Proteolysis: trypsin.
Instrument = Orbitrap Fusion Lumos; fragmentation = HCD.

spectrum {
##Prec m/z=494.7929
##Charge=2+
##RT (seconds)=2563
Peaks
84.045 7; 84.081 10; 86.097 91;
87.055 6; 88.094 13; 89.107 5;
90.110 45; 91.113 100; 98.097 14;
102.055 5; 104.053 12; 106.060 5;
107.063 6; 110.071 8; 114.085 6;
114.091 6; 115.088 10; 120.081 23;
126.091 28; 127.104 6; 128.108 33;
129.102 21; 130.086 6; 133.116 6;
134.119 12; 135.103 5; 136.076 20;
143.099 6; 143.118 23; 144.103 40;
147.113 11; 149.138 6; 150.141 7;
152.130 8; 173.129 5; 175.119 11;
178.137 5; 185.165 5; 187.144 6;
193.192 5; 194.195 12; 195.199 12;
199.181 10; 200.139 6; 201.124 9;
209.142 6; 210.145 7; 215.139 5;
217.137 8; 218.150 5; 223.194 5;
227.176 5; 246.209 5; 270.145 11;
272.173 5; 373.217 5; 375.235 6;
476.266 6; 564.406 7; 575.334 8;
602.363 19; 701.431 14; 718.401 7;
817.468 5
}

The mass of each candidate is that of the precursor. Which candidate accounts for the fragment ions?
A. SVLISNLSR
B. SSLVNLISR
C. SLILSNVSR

SSLVNLISR (B).

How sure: 0.95
Ions assigned: y1 (175.119); y3 (375.235); y5 (602.363); y6 (701.431); b3-H2O (270.145); immonium L/I (86.097); immonium N (87.055)